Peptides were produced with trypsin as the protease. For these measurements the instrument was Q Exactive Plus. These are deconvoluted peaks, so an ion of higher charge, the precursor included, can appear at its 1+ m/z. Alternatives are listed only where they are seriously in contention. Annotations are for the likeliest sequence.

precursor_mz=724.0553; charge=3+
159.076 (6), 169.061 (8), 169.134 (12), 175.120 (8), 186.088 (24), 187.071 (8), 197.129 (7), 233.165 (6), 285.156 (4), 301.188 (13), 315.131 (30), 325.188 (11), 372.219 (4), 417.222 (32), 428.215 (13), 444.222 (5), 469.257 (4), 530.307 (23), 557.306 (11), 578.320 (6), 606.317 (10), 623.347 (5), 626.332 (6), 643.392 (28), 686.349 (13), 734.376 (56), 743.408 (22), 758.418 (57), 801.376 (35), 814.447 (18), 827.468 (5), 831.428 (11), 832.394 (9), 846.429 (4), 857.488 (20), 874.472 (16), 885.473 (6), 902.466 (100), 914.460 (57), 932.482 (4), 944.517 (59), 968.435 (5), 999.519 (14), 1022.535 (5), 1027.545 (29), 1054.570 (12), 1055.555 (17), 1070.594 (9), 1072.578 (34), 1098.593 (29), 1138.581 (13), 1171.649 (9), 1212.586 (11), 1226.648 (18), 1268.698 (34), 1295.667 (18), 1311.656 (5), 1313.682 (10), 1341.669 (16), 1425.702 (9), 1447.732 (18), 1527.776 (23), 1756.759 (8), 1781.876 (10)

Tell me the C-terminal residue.
Arginine (R)

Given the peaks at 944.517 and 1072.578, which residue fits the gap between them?
That is a gap of 128.061, so it matches glutamine (Q) (residue mass 128.059).

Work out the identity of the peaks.
175.120 y1+ +R
417.222 y4+ +GQG
530.307 y5+ +L
643.392 y6+ +L
758.418 y7+ +D
857.488 y8+ +V
944.517 y9+ +S
1072.578 y10+ +Q
1171.649 y11+ +V
1268.698 y12+ +P
469.257 b4+
606.317 b5+ +H
734.376 b6+ +Q
831.428 b7+ +P
902.466 b8+ +A
999.519 b9+ +P
1098.593 b10+ +V
1226.648 b11+ +Q
1313.682 b12+ +S
1527.776 b14+ +VD
1054.570 y10-H2O+
1055.555 y10-NH3+
1295.667 b12-H2O+
233.165 a2+
578.320 a5+
874.472 a8+
1070.594 a10+
169.134 int(PV-CO)
186.088 int(GQ)
197.129 int(PV)
325.188 int(PVQ)

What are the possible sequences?
#1 LFAHHQPAPVQSVDLLGQGR (confidence 99%)

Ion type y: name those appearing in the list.
y1, y4, y5, y6, y7, y8, y9, y10, y11 and y12.

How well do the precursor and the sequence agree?
Theory gives m/z 724.0554; the error is then -0.1 ppm.

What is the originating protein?
Phosphoribosylformylglycinamidine synthase (purL, A0A7H8UE33), residues 149 to 168.